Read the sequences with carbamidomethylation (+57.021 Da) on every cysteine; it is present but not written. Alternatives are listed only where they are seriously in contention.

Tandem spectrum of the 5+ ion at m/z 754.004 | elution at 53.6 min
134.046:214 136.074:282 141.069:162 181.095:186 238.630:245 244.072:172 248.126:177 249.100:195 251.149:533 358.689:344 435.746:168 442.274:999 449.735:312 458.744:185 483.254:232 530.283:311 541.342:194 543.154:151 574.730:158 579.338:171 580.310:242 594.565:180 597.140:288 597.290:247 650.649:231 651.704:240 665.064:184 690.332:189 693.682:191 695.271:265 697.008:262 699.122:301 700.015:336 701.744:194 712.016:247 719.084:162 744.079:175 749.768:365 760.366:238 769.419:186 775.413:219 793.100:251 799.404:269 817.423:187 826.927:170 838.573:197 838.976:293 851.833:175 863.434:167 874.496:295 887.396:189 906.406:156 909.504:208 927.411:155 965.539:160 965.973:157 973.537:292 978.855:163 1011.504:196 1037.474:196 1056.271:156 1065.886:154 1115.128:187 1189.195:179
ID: LHPAPEATVAATCAFPSVQAAVDSTVHILQAAVPVAR
Estimated probability: 90%
Also possible: none
Explained intensity: 32%
Bonds covered: 10 of 36
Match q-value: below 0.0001
Order taken from the database: L1-H2, P3-A7, A10-T12, C13-F15, P16-V18, A20-A32, P34-R37
What each peak is:
- 251.149: b2
- 358.689: b7 2+
- 442.274: y4
- 449.735: b9-H2O 2+
- 458.744: b9 2+
- 483.254: internal PSVQA
- 541.342: y5
- 579.338: y11-NH3 2+
- 580.310: b12 2+
- 760.366: b15-H2O 2+
- 799.404: b8-H2O
- 817.423: b8
- 909.504: y18 2+
- 965.973: b19-H2O 2+
- 973.537: y19 2+
- 1115.128: y22 2+

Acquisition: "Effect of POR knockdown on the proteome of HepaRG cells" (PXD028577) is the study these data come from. The biological source of the sample is Homo sapiens. Recorded for this sample: strain: HepaRG; material: differentiated HepaRG cells. Cleaved with trypsin. Instrument for these spectra: 6550 iFunnel Q-TOF LC/MS.